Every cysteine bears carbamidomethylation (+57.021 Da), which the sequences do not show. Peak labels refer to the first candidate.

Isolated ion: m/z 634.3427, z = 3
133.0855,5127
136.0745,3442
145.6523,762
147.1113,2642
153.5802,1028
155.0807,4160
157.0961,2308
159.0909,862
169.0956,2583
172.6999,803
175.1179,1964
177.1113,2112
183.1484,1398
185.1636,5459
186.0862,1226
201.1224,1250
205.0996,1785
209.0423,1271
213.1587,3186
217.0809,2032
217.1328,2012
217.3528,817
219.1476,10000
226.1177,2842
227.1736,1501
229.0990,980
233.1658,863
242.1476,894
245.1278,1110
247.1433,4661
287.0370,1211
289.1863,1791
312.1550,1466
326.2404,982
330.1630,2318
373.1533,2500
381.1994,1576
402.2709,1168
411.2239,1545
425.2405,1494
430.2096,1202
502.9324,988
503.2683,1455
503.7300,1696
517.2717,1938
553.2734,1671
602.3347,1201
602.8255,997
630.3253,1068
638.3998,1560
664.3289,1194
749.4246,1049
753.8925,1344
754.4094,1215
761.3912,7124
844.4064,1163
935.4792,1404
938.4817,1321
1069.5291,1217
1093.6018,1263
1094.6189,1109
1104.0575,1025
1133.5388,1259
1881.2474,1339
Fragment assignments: 147.1113 (y1 +K); 517.2717 (y5); 664.3289 (y6 +F); 761.3912 (y7 +P); 381.1994 (y7++); 1133.5388 (y11); 213.1587 (b2 +VL); 326.2404 (b3 +L); 185.1636 (a2); 226.1177 (int PAG); 312.1550 (int LSE-H2O); 330.1630 (int LSE); 373.1533 (int PAGM[+15.9949]); 430.2096 (int PFAN)
Ranked matches:
* VLLSEILPAGM[+15.9949]PFANANK - 90%
Calculated mass: 1900.0128 Da
Cleavages seen: 7 of 17
Protein's organism: Nitrospira moscoviensis
Precursor neutral mass: 1900.006 Da
Order taken from the database: V1-L2, S4-L7, P8-M11, A14-N17

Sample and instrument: Source species: Nitrospira moscoviensis. Conditions of this sample: run type: fraction series; strain: M-1; genome: NZ_CP011801.1; material: cells; medium: NOB mineral salts medium with nitrite; setting: membrane bioreactor, steady state; extract: soluble protein fraction, high pH reversed-phase fractionated; fraction: high pH fraction 8. Enzymatic digestion was performed using trypsin. The mass spectrometer used for acquisition was Q Exactive.